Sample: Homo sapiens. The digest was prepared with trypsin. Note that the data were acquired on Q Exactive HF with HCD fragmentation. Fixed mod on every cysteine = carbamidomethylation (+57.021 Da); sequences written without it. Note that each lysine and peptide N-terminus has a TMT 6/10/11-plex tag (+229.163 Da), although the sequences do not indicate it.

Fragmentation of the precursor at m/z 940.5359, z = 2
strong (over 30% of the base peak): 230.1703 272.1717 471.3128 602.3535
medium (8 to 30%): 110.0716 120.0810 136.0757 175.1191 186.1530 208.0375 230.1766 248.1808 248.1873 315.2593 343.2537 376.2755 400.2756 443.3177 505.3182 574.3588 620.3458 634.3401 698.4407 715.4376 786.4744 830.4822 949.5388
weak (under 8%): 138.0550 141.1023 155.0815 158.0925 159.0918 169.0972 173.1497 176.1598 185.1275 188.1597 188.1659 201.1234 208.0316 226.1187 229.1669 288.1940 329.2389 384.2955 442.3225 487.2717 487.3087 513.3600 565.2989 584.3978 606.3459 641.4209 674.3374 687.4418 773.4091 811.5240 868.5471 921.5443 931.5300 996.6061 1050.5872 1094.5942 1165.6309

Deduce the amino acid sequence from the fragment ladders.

Charge 2+ and m/z 940.5359 put the neutral mass of the precursor at 1879.057 Da.

y-ion ladder, read starting at the C-terminus, from H2O plus a proton (19.018):
y1 376.2755: +357.2577 = K(+229.16)
y2 505.3182: +129.0427 = E
y3 620.3458: +115.0276 = D
y5 830.4822: +210.1364 = perhaps L/I + P (order unknown)
y6 931.5300: +101.0478 = T
y7 1094.5942: +163.0642 = Y
y8 1165.6309: +71.0367 = A
Delta mass, final y ion to intact peptide (MH+): 714.43 = an open gap

b series, read from the N-terminus, beginning at a proton (1.007):
b1 343.2537: +342.2464 = L/I with the terminal +229.16
b2 400.2756: +57.0219 = G
b3 471.3128: +71.0372 = A
b4 602.3535: +131.0407 = M
b5 715.4376: +113.0841 = L/I
b6 786.4744: +71.0368 = A
b7 949.5388: +163.0644 = Y
b8 1050.5872: +101.0484 = T

Reading, N- to C-terminus: LGAMLAYT<gap 210.1364>DEK (unresolved stretches are given as masses). I and L are not distinguished.

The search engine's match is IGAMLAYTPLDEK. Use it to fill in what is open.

210.1364 Da is PL, whose residues add up to 210.137.
Calculated mass 1879.053 Da; observed 1879.057 Da.

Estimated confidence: 99%
Marked peaks:
imm(Y)	136.0757
internal LA	185.1275
intact tag	230.1703
a1+	315.2593
b1+	343.2537
y1+	376.2755
b2+	400.2756
a3+	443.3177
b3+	471.3128
y2-H2O+	487.3087
y2+	505.3182
a4+	574.3588
b4+	602.3535
y3+	620.3458
a5+	687.4418
b5+	715.4376
b6+	786.4744
y5+	830.4822
a7+	921.5443
y6+	931.5300
b7+	949.5388
b8+	1050.5872
y7+	1094.5942
y8+	1165.6309